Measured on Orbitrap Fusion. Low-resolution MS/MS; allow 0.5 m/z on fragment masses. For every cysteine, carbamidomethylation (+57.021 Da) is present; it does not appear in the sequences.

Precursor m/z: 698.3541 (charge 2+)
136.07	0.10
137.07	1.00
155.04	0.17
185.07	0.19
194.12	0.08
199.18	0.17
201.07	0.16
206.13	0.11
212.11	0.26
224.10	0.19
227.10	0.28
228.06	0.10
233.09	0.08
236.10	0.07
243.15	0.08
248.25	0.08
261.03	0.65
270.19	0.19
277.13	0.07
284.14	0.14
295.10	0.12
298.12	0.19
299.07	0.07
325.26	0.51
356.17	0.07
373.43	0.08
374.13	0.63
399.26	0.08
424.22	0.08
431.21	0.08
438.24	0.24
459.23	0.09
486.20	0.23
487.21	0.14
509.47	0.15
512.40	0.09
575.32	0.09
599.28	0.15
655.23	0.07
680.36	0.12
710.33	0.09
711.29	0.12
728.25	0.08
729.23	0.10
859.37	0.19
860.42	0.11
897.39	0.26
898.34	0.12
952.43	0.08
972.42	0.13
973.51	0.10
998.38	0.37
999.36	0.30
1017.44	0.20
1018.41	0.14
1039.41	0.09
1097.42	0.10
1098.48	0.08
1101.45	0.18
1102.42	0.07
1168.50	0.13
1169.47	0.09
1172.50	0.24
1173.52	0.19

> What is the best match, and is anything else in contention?
1) SK(+8)AELMEISEDK(+8) [99%]

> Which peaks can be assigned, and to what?
y1 (155.04) | y2 (270.19) | y4 (486.20) | y5 (599.28) | y6 (728.25) | y7 (859.37) | y8 (972.42) | y9 (1101.45) | y10 (1172.50) | y11²⁺ (655.23) | b2 (224.10) | b3 (295.10) | b4 (424.22) | y1-H2O (137.07) | y6-H2O (710.33) | y6-NH3 (711.29) | b2-H2O (206.13) | b3-H2O (277.13) | y7 isotope (860.42) | y8 isotope (973.51) | y9 isotope (1102.42) | y10 isotope (1173.52)

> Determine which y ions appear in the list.
y1, y2, y4, y5, y6, y7, y8, y9, y10 and y11.

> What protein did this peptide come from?
Lupus La protein (SSB, P05455), residues 75 to 86.